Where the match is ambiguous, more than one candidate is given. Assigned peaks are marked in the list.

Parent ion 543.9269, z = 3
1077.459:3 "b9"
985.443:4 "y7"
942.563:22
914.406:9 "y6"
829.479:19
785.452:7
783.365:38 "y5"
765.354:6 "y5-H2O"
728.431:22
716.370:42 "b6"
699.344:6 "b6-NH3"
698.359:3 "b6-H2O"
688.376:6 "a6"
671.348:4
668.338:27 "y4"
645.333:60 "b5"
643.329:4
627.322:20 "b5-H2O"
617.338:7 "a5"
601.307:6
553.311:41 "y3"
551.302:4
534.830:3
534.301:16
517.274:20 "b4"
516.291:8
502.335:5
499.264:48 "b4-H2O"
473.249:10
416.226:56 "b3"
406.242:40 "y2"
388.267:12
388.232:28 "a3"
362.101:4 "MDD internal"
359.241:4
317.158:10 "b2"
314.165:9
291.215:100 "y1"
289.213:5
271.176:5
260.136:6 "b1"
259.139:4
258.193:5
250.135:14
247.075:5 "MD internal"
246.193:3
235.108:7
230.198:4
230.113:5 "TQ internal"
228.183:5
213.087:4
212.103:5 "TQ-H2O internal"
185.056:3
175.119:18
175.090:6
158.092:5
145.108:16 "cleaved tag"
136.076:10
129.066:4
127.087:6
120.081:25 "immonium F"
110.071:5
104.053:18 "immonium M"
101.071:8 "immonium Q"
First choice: [iTRAQ4plex]-DGVTQAMDDFDK[iTRAQ4plex]
How sure: near certain, 99%
Molecular formula: C63[13C]6H108N16[15N]2O25S
Matched intensity: 71%
Cleavages seen: 11 of 11
Protein: Ciliary microtubule inner protein 2A (Cimip2a, Q9D4K5)
Protein positions: 238-249

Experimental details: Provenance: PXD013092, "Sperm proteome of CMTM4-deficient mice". The origin of the sample is Mus musculus. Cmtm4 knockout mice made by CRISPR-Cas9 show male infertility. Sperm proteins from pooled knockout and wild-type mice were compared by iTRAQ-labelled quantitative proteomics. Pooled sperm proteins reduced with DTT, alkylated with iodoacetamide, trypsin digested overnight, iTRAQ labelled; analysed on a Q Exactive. Experimental condition: material: sperm; itraq mix: Cmtm4 knockout and wild type. enzyme=trypsin. The experiment used Q Exactive as its mass spectrometer.